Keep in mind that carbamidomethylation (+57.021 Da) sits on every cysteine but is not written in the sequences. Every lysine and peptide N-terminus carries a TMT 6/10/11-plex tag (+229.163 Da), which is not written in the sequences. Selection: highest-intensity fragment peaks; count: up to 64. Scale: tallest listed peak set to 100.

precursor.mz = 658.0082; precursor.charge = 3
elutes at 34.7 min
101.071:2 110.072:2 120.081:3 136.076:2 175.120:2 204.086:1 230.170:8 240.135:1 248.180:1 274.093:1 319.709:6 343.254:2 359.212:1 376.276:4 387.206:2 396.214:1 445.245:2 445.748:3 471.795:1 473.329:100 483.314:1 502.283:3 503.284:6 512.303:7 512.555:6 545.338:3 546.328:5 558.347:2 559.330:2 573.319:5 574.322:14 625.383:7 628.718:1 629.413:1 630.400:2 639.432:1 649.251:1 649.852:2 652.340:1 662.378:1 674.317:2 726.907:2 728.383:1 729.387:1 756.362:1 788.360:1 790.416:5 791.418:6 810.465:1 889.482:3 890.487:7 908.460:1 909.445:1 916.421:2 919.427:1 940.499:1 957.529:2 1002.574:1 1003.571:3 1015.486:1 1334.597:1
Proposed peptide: EAEDNQVFGDLPRPR, good, 90%
Monoisotopic mass: 1971.0013 Da
Error: +0.7 ppm
Backbone bonds with an ion: 8 of 14
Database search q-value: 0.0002
Measured neutral mass: 1971.003 Da
Stretches of unproven order: A2-D4, G9-D10, L11-P14
Ions assigned:
230.170: cleaved tag
319.709: y5²⁺
120.081: imm F
674.317: b4
916.421: b6
957.529: y8
101.071: imm Q
175.120: y1
649.852: y11²⁺
359.212: b1
940.499: y8-NH3
788.360: b5
1334.597: b10
652.340: precursor-NH3³⁺
810.465: y7
1015.486: b7

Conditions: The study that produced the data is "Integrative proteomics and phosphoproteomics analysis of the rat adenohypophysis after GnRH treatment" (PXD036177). Species of origin: Rattus norvegicus. Conditions of this sample: material: adenohypophysis; multiplexed conditions: negative control and GnRH (gonadorelin) treated. The peptides come from proteins digested with trypsin. How were the spectra acquired? On Q Exactive HF, using HCD.